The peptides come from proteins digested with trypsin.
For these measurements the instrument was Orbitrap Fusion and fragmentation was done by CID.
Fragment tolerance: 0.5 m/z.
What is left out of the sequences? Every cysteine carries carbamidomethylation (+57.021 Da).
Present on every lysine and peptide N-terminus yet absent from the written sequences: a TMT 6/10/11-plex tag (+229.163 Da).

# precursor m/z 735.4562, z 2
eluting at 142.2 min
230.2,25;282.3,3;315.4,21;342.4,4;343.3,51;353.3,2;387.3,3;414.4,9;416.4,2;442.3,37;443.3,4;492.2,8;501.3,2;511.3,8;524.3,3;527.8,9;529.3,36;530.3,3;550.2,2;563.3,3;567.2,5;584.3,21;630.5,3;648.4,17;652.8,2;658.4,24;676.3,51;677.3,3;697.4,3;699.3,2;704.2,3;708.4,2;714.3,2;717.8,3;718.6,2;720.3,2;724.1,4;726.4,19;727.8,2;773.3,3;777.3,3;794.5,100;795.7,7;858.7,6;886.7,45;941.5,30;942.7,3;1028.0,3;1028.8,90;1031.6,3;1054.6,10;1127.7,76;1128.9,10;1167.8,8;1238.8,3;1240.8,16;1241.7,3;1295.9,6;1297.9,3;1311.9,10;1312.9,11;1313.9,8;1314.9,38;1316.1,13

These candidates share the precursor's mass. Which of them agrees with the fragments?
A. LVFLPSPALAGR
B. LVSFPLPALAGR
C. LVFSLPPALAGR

Select B (LVSFPLPALAGR).

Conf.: 99%
Peak identities:
416.4	y4
584.3	y6
697.4	y7
794.5	y8
941.5	y9
1028.8	y10
1127.7	y11
343.3	b1
442.3	b2
529.3	b3
676.3	b4
773.3	b5
886.7	b6
1054.6	b8
1167.8	b9
1238.8	b10
1295.9	b11
511.3	b3-H2O
658.4	b4-H2O
315.4	a1
414.4	a2
501.3	a3
648.4	a4
726.4	precursor-H2O^2
443.3	b2+i
530.3	b3+i
677.3	b4+i
942.7	y9+i